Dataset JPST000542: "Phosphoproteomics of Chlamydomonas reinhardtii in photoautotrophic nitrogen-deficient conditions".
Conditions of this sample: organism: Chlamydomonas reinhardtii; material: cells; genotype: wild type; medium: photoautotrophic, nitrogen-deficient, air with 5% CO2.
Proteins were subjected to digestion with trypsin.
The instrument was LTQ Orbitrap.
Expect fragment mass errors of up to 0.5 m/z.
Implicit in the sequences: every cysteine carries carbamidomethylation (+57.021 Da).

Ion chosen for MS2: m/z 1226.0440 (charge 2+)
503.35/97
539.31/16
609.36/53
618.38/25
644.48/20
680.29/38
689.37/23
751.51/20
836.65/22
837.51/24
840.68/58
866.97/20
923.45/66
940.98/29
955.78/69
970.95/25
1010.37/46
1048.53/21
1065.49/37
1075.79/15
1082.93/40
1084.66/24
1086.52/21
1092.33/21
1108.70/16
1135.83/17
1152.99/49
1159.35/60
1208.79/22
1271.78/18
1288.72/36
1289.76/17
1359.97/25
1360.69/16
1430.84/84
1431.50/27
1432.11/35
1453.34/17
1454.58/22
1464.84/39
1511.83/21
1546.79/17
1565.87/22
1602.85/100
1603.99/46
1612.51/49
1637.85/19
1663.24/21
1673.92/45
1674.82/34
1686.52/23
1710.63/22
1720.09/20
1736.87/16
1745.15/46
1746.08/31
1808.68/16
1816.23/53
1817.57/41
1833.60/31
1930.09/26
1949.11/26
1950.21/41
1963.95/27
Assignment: AVS(ph)GQLAAAGDAADSYSFADLGSAR - high
Monoisotopic mass: 2450.0751 Da
Precursor mass error: -0.7 ppm
Bond coverage: 10 of 24
Neutral mass: 2450.073 Da
Labelled peaks:
503.35,y5
609.36,b7-H3PO4
618.38,y6 or b6-H2O
680.29,y13++ or b8-H3PO4
689.37,y7 or b7-H2O
751.51,b9-H3PO4
836.65,y8
837.51,y17++
923.45,y9 or b11-H3PO4
1065.49,b13-H3PO4
1086.52,y10
1092.33,y23-H3PO4++ or b12
1271.78,y12-NH3
1288.72,y12
1289.76,y12 13C
1359.97,y13
1430.84,y14
1511.83,b16-NH3
1602.85,y16
1603.99,y16 13C
1673.92,y17
1674.82,y17 13C
1745.15,y18
1746.08,y18 13C
1816.23,y19
1949.11,b20
1963.95,b21-H3PO4